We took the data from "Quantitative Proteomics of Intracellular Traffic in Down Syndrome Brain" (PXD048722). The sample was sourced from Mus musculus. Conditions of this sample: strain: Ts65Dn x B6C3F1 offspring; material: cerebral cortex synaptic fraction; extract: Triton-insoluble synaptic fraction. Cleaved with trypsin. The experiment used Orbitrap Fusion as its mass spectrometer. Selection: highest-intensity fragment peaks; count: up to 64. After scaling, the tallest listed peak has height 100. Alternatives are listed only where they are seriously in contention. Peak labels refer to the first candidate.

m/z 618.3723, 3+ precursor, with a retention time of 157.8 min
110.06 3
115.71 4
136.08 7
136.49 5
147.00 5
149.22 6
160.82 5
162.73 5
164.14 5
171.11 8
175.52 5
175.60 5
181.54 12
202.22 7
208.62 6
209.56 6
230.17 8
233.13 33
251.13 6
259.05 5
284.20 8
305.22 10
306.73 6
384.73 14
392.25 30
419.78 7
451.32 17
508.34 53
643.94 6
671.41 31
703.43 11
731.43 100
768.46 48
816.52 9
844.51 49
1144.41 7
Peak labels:
| m/z | ion |
|---|---|
| 136.08 | immonium Y |
| 171.11 | internal-LG |
| 284.20 | internal-LLG |
| 305.22 | intact tag |
| 384.73 | y4²⁺ |
| 392.25 | b1 |
| 451.32 | y1 |
| 508.34 | y2 |
| 671.41 | y3 |
| 703.43 | a4 |
| 731.43 | b4 |
| 768.46 | y4 |
| 816.52 | a5 |
| 844.51 | b5 |
Best candidate: [+304.2071]-SPELLLGAPYGK[+304.2071] (very strong, 99%)
Share of listed intensity explained: 72%
Cleavages seen: 7 of 11
Protein match: Cyclin-dependent kinase-like 5 (Cdkl5, Q3UTQ8)
Location: 179-190
Residues the ladder does not order: P2-L4, L6-A8